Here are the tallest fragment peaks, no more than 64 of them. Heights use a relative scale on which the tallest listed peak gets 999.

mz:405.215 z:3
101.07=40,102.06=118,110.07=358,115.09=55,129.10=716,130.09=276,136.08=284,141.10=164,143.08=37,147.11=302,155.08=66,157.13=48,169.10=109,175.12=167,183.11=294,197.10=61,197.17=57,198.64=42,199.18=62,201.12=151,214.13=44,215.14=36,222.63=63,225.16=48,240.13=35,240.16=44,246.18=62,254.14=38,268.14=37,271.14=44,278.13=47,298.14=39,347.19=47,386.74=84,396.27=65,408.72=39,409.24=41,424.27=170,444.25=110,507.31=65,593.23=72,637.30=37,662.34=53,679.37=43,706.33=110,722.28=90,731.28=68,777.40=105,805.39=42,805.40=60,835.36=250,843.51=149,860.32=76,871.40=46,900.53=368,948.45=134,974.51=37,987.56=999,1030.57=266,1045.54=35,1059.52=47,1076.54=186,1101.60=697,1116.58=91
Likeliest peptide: PAAGTHNGVYVK
Assignment confidence: 99%
Competing matches: nothing close
Modified residues: none
Elemental formula: C54H84N16O16
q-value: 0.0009
Observed mass: 1212.623 Da
Residues the ladder does not order: G4-T5, N7-G8
Matched peaks:
147.11  y1
246.18  y2
409.24  y3
679.37  y6
408.72  y7^2
974.51  y9
1045.54  y10
1116.58  y11
169.10  b2
240.13  b3
268.14  b6^2
706.33  b8
805.39  b9
129.10  y1-H2O
130.09  y1-NH3
141.10  a2
777.40  a9
271.14  int(NGV)
110.07  Imm-H
136.08  Imm-Y

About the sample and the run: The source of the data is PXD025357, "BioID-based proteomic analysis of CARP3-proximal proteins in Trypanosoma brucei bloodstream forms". Sampled organism(s): Trypanosoma brucei. Sample conditions: material: cells; time: bloodstream form. The proteins were cleaved with trypsin. The instrument used was Q Exactive. Fragments with a clear isotope pattern were recalculated as singly charged ions.